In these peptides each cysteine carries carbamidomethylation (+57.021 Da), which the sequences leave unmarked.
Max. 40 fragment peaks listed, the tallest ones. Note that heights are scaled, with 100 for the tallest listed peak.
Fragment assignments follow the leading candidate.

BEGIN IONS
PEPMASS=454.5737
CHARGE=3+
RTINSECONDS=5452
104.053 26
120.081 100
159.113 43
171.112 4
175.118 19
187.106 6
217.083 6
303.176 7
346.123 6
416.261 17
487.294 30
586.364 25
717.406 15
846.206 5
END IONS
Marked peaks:
159.113 → a2
487.294 → y4
104.053 → immonium M
586.364 → y5
175.118 → y1
416.261 → y3
717.406 → y6
303.176 → y2
217.083 → int. TD
346.123 → int. TDE
187.106 → b2
171.112 → int. VA
Peptide candidates: {"SVTDEIMVALQR": 0.99}
Formula: C57H100N16O20S | Mass error: -2.0 ppm | Explained intensity: 66% | Bond coverage: 7 of 11 | Measured neutral mass: 1360.699 Da | Order taken from the database: S1-V2, T3-I6

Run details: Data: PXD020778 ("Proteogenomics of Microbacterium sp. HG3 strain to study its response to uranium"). The sample was sourced from Microbacterium sp. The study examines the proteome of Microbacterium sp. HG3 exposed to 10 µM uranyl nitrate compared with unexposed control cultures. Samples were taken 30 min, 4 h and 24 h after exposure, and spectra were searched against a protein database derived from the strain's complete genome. Experimental condition: strain: HG3. The protease here was trypsin. The spectra were recorded on Q Exactive HF.